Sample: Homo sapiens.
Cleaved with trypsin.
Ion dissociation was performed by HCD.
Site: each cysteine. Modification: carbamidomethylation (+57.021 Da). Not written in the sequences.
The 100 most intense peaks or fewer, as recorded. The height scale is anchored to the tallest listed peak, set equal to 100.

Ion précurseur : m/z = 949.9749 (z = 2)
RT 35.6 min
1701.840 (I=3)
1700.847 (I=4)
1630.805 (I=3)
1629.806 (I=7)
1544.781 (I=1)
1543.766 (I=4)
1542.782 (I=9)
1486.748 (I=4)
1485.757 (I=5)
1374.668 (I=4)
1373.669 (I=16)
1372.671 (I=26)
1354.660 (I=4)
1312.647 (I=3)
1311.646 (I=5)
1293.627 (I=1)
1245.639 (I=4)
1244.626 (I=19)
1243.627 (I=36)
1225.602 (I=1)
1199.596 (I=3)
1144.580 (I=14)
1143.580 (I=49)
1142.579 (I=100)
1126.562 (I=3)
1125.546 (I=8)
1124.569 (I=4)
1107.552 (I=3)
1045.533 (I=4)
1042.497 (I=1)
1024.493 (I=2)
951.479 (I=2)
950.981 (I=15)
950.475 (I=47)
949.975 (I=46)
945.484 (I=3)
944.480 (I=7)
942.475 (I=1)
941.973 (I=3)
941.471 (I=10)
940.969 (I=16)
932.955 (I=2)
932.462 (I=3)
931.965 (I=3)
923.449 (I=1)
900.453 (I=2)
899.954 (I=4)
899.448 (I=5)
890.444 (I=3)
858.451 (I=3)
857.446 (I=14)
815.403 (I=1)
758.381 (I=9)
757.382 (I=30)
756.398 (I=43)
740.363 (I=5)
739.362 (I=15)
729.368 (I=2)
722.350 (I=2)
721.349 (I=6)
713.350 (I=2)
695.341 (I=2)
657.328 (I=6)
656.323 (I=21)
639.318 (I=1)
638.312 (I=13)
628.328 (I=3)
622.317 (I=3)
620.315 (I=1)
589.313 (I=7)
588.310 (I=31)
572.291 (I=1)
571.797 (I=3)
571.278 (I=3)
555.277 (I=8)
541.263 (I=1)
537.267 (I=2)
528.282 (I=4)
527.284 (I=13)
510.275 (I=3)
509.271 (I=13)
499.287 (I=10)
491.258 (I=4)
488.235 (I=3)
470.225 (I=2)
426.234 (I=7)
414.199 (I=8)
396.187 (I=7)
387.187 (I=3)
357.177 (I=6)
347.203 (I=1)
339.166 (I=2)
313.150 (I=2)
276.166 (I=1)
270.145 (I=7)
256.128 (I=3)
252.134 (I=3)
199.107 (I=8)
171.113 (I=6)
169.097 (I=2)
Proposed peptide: TPASGLQ(deam)TPTSTPAPGSATR - 99%
Elemental formula: C79H131N23O31; Calculated mass: 1897.9381 Da; Precursor mass error: -1.5 ppm; Matched intensity: 94%; From protein: Splicing factor ESS-2 homolog (ESS2, Q96DF8); Location: 430-449; Protein's organism: Homo sapiens; Observed mass: 1897.935 Da; Residues the ladder does not order: P13-A14, G16-S17, T19-R20
Identified fragments: 169.097 = PA internal | 171.113 = a2 | 199.107 = b2 | 252.134 = b3-H2O | 256.128 = PAS internal | 270.145 = b3 | 276.166 = y2 | 313.150 = PASG internal | 339.166 = b4-H2O | 347.203 = y3 | 357.177 = b4 | 387.187 = SGLQ(deam) internal | 396.187 = b5-H2O | 414.199 = b5 | 426.234 = PASGL internal | 491.258 = y5 | 499.287 = a6 | 509.271 = b6-H2O | 510.275 = b6-H2O 13C | 527.284 = b6 | 528.282 = b6 13C | 555.277 = PASGLQ(deam) internal | 571.278 = y6-NH3 | 571.797 = y12 2+ | 588.310 = y6 | 589.313 = y6 13C | 622.317 = y13 2+ | 628.328 = a7 | 638.312 = b7-H2O | 639.318 = b7-H2O 13C | 656.323 = b7 | 657.328 = b7 13C | 739.362 = b8-H2O | 740.363 = b8-H2O 13C | 756.398 = y8 | 757.382 = b8 | 758.381 = b8 13C | 815.403 = y17 2+ | 857.446 = y9 | 858.451 = y9 13C | 890.444 = y19-H2O 2+ | 899.448 = y19 2+ | 899.954 = y19 2+ 13C | 900.453 = y19 2+ 13C2 | 940.969 = precursor-H2O 2+ | 941.471 = precursor-H2O 2+ 13C | 941.973 = precursor-H2O 2+ 13C2 | 942.475 = precursor-H2O 2+ 13C3 | 944.480 = y10 | 945.484 = y10 13C | 949.975 = precursor 2+ | 950.475 = precursor 2+ 13C | 950.981 = precursor 2+ 13C2 | 951.479 = precursor 2+ 13C3 | 1024.493 = b11-H2O | 1042.497 = b11 | 1045.533 = y11 | 1124.569 = y12-H2O | 1125.546 = b12-H2O | 1142.579 = y12 | 1143.580 = y12 13C | 1144.580 = y12 13C2 | 1243.627 = y13 | 1244.626 = y13 13C | 1245.639 = y13 13C2 | 1293.627 = b14-H2O | 1311.646 = b14 | 1312.647 = b14 13C | 1354.660 = y14-H2O | 1372.671 = y14 | 1373.669 = y14 13C | 1374.668 = y14 13C2 | 1485.757 = y15 | 1486.748 = y15 13C | 1542.782 = y16 | 1629.806 = y17 | 1630.805 = y17 13C | 1700.847 = y18 | 1701.840 = y18 13C